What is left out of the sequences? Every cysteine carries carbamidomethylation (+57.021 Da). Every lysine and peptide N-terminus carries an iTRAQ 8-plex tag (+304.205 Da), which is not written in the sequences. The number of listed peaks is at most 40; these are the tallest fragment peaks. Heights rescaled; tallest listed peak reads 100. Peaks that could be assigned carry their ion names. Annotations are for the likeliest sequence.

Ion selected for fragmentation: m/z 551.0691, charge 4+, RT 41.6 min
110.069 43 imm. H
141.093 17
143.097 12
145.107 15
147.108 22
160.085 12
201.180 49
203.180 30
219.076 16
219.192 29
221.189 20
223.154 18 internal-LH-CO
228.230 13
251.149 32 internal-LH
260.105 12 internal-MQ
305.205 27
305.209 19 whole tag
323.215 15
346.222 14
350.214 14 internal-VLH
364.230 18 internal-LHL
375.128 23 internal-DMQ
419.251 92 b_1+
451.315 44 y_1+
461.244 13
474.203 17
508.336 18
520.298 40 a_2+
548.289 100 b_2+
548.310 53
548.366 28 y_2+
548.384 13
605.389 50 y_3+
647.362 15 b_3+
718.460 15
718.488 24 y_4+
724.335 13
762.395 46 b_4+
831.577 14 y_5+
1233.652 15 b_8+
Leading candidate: NEVDMQVLHLLGPK
Est. probability: 99%
PTMs: only the fixed ones | Error: -1.2 ppm | Intensity explained: 60% | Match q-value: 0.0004 | Source protein: Glutamine--tRNA ligase (Qars1, Q8BML9) | Protein's organism: Mus musculus | Precursor neutral mass: 2200.247 Da | Order taken from the database: M5-L8

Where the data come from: Organism of origin: Mus musculus. An isogenic pair of normal and Ras-transformed NIH-3T3 mouse fibroblasts was used to test how three chemically different Hsp90 inhibitors (geldanamycin, PU-H71, pochoxime A) change the proteome, and whether transformed cells are more sensitive. Cells were treated at IC25 doses or with DMSO for 24 h, and the eight conditions were multiplexed with iTRAQ 8-plex in three biological experiments, each fractionated before LC-MS/MS. Recorded for this sample: material: cultured fibroblast cells; time: 24 h treatment; medium: DMEM with 10% fetal bovine serum; mixed in run: normal NIH-3T3 and Ras-transformed NIH-3T3 cells treated with vehicle (DMSO), geldanamycin, PU-H71 or pochoxime A. The protease used was trypsin. Run on TripleTOF 5600.